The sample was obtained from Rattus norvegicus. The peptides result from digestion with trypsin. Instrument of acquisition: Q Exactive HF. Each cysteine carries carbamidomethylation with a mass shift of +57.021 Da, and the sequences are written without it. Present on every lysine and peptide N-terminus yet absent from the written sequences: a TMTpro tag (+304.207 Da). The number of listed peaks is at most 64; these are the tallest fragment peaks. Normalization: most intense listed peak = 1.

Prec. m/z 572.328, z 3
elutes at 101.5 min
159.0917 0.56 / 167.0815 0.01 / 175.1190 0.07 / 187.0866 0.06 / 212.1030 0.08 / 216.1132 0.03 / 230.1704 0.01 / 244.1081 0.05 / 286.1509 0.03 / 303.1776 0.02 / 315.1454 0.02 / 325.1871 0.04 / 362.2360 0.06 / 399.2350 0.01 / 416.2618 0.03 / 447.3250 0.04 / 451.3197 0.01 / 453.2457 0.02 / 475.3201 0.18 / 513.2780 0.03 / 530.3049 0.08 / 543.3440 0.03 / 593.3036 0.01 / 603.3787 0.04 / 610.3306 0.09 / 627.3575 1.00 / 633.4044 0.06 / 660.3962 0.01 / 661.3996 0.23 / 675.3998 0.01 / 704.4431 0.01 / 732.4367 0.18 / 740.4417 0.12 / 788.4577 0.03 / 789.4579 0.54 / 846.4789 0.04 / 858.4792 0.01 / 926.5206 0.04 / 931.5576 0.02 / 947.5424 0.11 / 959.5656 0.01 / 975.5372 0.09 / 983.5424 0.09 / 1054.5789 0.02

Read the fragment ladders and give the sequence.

Precursor neutral mass is 1713.962 Da (m/z 572.328, charge state 3+).

y ions: C-terminus first, starting mass water plus a proton (19.018):
y1 175.1190: +156.1012 = R
y2 303.1776: +128.0586 = Q
y3 416.2618: +113.0842 = L/I
y4 530.3049: +114.0431 = N
y5 627.3575: +97.0526 = P
y6 740.4417: +113.0842 = L/I
y7 926.5206: +186.0789 = W
y8 983.5424: +57.0218 = G
y9 1054.5789: +71.0365 = A
Intact peptide (MH+) less the final y ion: 660.39 = a stretch of undetermined residues

The b series goes from the N-terminus, and its starting value is a proton (1.007):
b1 362.2360: +361.2287 = G with the terminal +304.21
b2 475.3201: +113.0841 = L/I
b3 661.3996: +186.0795 = W
b4 732.4367: +71.0371 = A
b5 789.4579: +57.0212 = G
b6 975.5372: +186.0793 = W

The matching sequence is GLWAGWIPNIQR, which has a calculated mass of 1713.964 Da. The masses do not tell L from I, so that choice is not read from the ladders.

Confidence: 0.99
Peak identities:
627.3575  y5
159.0917  imm. W
789.4579  b5
661.3996  b3
475.3201  b2
732.4367  b4
740.4417  y6
947.5424  a6
975.5372  b6
610.3306  y5-NH3
983.5424  y8
530.3049  y4
212.1030  int(PN)
175.1190  y1
633.4044  a3
362.2360  b1
244.1081  int(GW)
926.5206  y7
325.1871  int(IPN)
447.3250  a2
216.1132  int(GW-CO)
286.1509  y2-NH3
416.2618  y3
513.2780  y4-NH3
1054.5789  y9
453.2457  int(PNIQ)
303.1776  y2
315.1454  int(WAG)
704.4431  a4
399.2350  y3-NH3